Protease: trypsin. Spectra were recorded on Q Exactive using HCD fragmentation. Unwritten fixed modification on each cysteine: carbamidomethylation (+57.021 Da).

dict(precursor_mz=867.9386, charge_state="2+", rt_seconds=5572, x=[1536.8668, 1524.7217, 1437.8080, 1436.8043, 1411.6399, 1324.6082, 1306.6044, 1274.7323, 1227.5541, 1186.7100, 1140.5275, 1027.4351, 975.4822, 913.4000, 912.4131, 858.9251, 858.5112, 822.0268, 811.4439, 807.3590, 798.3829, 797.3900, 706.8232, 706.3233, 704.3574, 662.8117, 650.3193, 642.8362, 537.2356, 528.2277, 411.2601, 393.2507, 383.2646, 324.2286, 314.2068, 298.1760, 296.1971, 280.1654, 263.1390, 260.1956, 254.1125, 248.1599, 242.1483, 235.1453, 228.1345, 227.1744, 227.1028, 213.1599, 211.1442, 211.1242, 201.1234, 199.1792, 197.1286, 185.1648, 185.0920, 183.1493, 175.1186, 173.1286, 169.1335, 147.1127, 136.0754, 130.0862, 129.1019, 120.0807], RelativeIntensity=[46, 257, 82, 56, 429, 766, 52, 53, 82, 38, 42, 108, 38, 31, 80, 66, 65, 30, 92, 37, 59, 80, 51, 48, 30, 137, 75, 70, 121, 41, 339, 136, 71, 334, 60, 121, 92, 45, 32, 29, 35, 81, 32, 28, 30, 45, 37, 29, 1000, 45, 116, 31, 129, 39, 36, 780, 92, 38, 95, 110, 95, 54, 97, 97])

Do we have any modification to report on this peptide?
No, there is none to report.

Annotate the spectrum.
[(147.1127, "y1"), (248.1599, "y2"), (537.2356, "y4"), (650.3193, "y5"), (797.3900, "y6"), (912.4131, "y7"), (1027.4351, "y8"), (1140.5275, "y9"), (1227.5541, "y10"), (1324.6082, "y11"), (662.8117, "y11(2+)"), (1411.6399, "y12"), (706.3233, "y12(2+)"), (1524.7217, "y13"), (211.1442, "b2"), (324.2286, "b3"), (411.2601, "b4"), (129.1019, "y1-H2O"), (130.0862, "y1-NH3"), (1306.6044, "y11-H2O"), (393.2507, "b4-H2O"), (183.1493, "a2"), (383.2646, "a4"), (858.9251, "precursor-H2O(2+)"), (173.1286, "int LS-CO"), (185.0920, "int SP"), (199.1792, "int LL-CO"), (201.1234, "int LS"), (227.1744, "int LL"), (280.1654, "int LSP-H2O"), (296.1971, "int LLS-H2O"), (298.1760, "int LSP"), (314.2068, "int LLS"), (528.2277, "int PSIDD"), (120.0807, "imm. F"), (706.8232, "y12(2+)+i")]

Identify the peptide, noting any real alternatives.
{"PLLSPSIDDFLCETK": "confident"}